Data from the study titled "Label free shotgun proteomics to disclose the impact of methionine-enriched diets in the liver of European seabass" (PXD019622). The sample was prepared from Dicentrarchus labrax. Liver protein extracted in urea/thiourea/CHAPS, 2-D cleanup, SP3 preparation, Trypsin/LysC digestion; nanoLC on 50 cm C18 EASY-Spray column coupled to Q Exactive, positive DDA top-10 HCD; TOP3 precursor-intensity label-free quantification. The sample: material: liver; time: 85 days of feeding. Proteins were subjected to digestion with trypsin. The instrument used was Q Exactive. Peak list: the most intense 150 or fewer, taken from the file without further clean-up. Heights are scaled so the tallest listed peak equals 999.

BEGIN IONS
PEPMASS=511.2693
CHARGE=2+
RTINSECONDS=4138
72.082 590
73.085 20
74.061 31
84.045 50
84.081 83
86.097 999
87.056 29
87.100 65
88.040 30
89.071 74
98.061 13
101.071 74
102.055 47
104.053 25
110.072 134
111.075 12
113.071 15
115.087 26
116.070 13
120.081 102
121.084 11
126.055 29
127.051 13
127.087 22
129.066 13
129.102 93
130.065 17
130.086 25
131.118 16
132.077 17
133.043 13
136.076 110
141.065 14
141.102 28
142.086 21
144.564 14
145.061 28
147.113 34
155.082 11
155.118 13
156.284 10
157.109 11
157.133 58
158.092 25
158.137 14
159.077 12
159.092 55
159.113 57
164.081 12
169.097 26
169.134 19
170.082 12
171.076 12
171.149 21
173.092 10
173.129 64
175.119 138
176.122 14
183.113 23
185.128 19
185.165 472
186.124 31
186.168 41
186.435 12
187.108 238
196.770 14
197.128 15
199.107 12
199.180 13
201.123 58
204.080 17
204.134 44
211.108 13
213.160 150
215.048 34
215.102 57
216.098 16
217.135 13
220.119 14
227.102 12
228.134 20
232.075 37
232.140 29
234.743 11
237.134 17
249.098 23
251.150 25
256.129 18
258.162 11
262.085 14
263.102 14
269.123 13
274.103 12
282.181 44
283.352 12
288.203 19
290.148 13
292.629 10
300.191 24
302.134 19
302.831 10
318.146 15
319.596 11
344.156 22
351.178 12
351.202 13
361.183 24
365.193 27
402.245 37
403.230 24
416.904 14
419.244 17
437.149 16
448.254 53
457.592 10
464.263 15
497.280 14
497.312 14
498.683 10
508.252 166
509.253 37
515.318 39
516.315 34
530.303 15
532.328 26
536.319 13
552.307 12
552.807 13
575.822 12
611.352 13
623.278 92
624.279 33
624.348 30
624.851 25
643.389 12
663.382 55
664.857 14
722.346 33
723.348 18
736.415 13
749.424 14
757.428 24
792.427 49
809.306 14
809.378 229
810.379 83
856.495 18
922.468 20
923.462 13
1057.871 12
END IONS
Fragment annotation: 72.082 (immonium V); 73.085 (immonium V M+1); 84.045 (immonium E-H2O); 86.097 (immonium L/I); 87.100 (immonium L/I M+1); 88.040 (immonium D); 102.055 (immonium E); 120.081 (immonium F); 121.084 (immonium F M+1); 157.109 (y1-H2O); 158.092 (y1-NH3); 159.113 (SV-CO internal); 169.097 (SV-H2O internal); 173.129 (LS-CO internal); 175.119 (y1); 176.122 (y1 M+1); 183.113 (LS-H2O internal); 185.165 (a2); 186.168 (a2 M+1); 187.108 (SV internal); 201.123 (LS internal); 213.160 (b2); 215.102 (VD internal); 263.102 (DF internal); 282.181 (b3-H2O); 300.191 (b3); 302.134 (SVD internal); 344.156 (y3-NH3); 361.183 (y3); 508.252 (y4); 509.253 (y4 M+1); 623.278 (y5); 624.279 (y5 M+1); 722.346 (y6); 723.348 (y6 M+1); 809.378 (y7); 810.379 (y7 M+1); 922.468 (y8)
Proposed peptides:
- VLSVDFGER: almost certain, 99%
Mods: none
Chemical formula: C45H72N12O15
Calculated monoisotopic mass: 1020.5240 Da
Mass error: +0.0 ppm
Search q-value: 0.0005
Organism: Dicentrarchus labrax
Neutral mass: 1020.524 Da
Order taken from the database: G7-E8
Likely also present: AC(+57.02)EFLLDR (2+), giving 232.075 (b2); 290.148 (y2); 403.230 (y3); 516.315 (y4); 663.382 (y5); 792.427 (y6)